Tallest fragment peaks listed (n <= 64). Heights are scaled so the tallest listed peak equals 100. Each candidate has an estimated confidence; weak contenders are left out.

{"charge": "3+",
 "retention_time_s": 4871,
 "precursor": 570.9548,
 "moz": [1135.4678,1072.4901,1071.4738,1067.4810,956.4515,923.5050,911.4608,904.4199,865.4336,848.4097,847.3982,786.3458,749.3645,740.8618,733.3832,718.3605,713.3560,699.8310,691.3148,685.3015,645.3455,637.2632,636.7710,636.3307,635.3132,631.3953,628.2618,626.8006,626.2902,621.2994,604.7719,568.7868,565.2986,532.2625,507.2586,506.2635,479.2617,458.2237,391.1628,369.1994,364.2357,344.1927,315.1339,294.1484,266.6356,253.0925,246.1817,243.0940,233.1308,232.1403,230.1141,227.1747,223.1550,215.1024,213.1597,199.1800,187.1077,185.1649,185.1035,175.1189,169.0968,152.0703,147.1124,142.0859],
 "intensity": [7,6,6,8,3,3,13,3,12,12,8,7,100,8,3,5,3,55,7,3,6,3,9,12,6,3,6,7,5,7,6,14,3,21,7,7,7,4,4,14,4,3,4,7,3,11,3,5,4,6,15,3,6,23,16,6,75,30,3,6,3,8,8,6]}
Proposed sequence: VLLLHDYATNYNM(ox)K
Match probability: 85%
Lower-ranked matches: DVVFDRNGYLYHGR [5%]
The evidence is split between these peptides.
Modified residues: oxidation on M13; Elemental formula: C77H119N19O23S; Theoretical neutral mass: 1709.8447 Da; Mass error: -1.2 ppm; Explained intensity: 19%; Protein match: PLD phosphodiesterase domain-containing protein (B9G79_01555, A0A1Z3N4E1); Location: 284-297; Organism: Bdellovibrio bacteriovorus; Neutral mass: 1709.843 Da; Order not fixed by the main ion series: V1-L2, D6-A8, N10-N12
Peaks accounted for (top candidate):
  147.11 y1
  185.16 a2
  213.16 b2
  294.15 y2
  344.19 y3-CH4SO
  391.16 y3-NH3
  507.26 y4-CH4SO
  604.77 y10-CH4SO++
  621.30 y5-CH4SO
  628.26 y10-NH3++
  636.77 y10++
  685.30 y5
  786.35 y6
  956.45 y8-CH4SO
  1071.47 y9-CH4SO
  1135.47 y9

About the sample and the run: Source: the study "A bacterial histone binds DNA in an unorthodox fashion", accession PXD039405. Conditions of this sample: organism: Bdellovibrio bacteriovorus; material: cells; extract: whole cell extract; method: Q Exactive, HCD, 120 min gradient. Peptides were produced with trypsin as the protease. Ions fragmented via HCD.